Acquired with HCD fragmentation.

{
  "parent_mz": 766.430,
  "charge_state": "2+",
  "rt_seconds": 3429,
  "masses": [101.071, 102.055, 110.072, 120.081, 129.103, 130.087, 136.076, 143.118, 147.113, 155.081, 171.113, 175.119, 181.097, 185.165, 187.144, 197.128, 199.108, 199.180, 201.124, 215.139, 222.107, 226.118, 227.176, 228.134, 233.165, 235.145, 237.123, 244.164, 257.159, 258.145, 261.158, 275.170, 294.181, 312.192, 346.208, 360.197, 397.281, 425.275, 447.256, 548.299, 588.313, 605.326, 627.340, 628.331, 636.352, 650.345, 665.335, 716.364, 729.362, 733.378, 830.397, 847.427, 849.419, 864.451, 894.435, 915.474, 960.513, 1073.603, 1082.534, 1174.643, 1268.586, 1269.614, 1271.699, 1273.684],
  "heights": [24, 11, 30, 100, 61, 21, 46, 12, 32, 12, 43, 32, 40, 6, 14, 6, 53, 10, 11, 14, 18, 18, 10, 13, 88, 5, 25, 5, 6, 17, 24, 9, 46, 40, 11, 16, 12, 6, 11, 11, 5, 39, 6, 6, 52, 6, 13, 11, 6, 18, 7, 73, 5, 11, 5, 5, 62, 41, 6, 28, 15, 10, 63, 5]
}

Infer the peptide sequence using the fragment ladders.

The precursor's neutral mass is 1530.845 Da, given m/z 766.430 and charge 2+.

Series: y; read from: C-terminus; start: water plus a proton (19.018):
y1 147.113: +128.095 = K
y2 275.170: +128.057 = Q
y3 346.208: +71.038 = A
y4 447.256: +101.048 = T
y5 548.299: +101.043 = T
y6 605.326: +57.027 = G
y7 733.378: +128.052 = Q
y8 847.427: +114.049 = N
y9 960.513: +113.086 = L/I
y10 1073.603: +113.090 = L/I
y11 1174.643: +101.040 = T
y12 1271.699: +97.056 = P
Intact peptide (MH+) less the final y ion: 260.15 = a mass that would fit F + L/I

So far the sequence reads (260.15 Da)PTLLNQGTTAQK, with masses in place of the unread parts. Any L could be I.

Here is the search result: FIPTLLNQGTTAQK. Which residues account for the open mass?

The gap of 260.15 is FI, calculated 260.152.
Its calculated mass is 1530.841 Da, and the precursor gives 1530.845.

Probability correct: 99%
Annotation: 120.08 -> imm(F) | 233.17 -> a2 | 847.43 -> y8 | 1271.70 -> y12 | 960.51 -> y9 | 129.10 -> y1-H2O | 199.11 -> internal PT | 636.35 -> y12 2+ | 294.18 -> internal IPT-H2O | 171.11 -> internal PT-CO | 1073.60 -> y10 | 181.10 -> internal PT-H2O | 312.19 -> internal IPT | 605.33 -> y6 | 147.11 -> y1 | 1174.64 -> y11 | 261.16 -> b2 | 101.07 -> imm(Q) | 130.09 -> y1-NH3 | 733.38 -> y7 | 258.15 -> y2-NH3 | 215.14 -> internal TL | 187.14 -> internal TL-CO | 228.13 -> internal LN | 346.21 -> y3 | 447.26 -> y4 | 548.30 -> y5 | 716.36 -> y7-NH3 | 199.18 -> internal LL-CO | 227.18 -> internal LL | 275.17 -> y2 | 830.40 -> y8-NH3 | 425.28 -> internal IPTL | 627.34 -> y12-H2O 2+ | 257.16 -> y2-H2O | 197.13 -> internal TL-H2O